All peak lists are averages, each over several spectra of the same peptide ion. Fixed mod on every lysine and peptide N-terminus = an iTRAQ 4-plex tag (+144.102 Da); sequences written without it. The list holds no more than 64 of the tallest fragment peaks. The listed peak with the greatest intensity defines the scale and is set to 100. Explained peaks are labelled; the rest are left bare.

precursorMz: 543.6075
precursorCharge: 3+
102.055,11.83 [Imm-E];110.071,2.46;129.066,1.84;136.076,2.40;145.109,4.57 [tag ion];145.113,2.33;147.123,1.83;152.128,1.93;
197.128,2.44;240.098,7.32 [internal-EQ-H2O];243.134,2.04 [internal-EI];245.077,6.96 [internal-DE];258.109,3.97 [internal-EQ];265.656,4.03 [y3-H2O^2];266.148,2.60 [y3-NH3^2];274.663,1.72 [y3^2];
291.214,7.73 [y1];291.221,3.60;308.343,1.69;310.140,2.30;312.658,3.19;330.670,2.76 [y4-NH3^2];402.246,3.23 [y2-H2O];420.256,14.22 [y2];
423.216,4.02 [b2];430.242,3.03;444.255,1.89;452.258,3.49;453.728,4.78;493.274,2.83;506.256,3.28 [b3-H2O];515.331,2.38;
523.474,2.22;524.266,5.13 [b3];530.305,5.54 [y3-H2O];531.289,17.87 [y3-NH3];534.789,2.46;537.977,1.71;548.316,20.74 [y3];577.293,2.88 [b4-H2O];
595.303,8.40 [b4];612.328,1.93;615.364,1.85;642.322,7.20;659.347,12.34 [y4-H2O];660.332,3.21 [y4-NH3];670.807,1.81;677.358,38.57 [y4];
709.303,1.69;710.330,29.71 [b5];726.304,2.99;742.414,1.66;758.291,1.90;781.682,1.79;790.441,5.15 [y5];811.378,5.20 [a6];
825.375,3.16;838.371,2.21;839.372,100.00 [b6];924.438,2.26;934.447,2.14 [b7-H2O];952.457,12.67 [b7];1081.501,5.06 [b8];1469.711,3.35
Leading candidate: FMTADEIEQEK
Conf.: 0.99
Could also be: -
Residues whose order the peaks leave open: F1-M2

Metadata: Derived from Plasmodium falciparum. Acquired with HCD fragmentation.